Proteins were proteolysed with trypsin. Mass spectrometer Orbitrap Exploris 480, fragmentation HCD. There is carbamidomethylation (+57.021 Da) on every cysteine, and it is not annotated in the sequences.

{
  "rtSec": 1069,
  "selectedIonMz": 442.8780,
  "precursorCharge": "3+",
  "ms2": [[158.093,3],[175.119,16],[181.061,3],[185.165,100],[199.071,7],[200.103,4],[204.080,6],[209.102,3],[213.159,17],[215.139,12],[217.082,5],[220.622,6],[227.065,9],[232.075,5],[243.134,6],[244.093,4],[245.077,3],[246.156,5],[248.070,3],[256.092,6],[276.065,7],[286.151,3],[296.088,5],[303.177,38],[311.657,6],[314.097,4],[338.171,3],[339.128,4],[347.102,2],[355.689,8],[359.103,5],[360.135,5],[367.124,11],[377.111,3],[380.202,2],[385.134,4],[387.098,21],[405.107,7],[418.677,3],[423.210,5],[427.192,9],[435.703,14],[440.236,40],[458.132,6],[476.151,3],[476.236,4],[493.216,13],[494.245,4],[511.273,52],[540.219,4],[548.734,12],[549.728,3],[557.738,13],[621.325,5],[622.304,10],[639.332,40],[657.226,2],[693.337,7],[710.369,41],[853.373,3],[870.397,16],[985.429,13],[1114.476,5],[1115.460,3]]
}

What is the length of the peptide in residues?
Its length is 12 residues.

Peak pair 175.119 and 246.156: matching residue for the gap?
The residue mass of alanine (A) is 71.037, which matches the gap of 71.037.

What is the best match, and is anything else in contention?
VIEDCAQAHGAR
Confidence: almost certain, 99%

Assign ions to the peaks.
a2 (185.165), y5 (511.273), y7 (710.369), y4 (440.236), y6 (639.332), y3 (303.177), internal EDC-18 (387.098), b2 (213.159), y8 (870.397), y1 (175.119), y8^2 (435.703), y9 (985.429), y9^2 (493.216), y10^2 (557.738), internal IE-28 (215.139), y10-18^2 (548.734), y6-17 (622.304), internal ED-18 (227.065), y8-17^2 (427.192), y7^2 (355.689), internal DC (276.065), y7-17 (693.337), internal EDC (405.107), internal IE (243.134), y6-17^2 (311.657), internal CA-28 (204.080), y4^2 (220.622), internal CA (232.075), y4-17 (423.210), y2 (246.156), internal ED-28 (217.082), y10 (1114.476), internal CAQ (360.135), internal AQ (200.103), y5-17 (494.245), y8-17 (853.373), y3-17 (286.151), internal AH (209.102), internal ED (245.077), internal DC-28 (248.070), y1-17 (158.093), internal DCA (347.102)

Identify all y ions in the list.
y1, y2, y3, y4, y5, y6, y7, y8, y9 and y10.

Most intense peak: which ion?
m/z: 185.165 | Ion: a2 | Description: the first 2 residues (VI), charge 1+, minus CO

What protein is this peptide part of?
Aminotransferase (DegT/DnrJ/EryC1/StrS-family) (Rmet_2724, Q1LJS9), residues 153 to 164.

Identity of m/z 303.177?
The ion y3 gives the peak at m/z 303.177; it corresponds to the last 3 residues (GAR), charge 1+.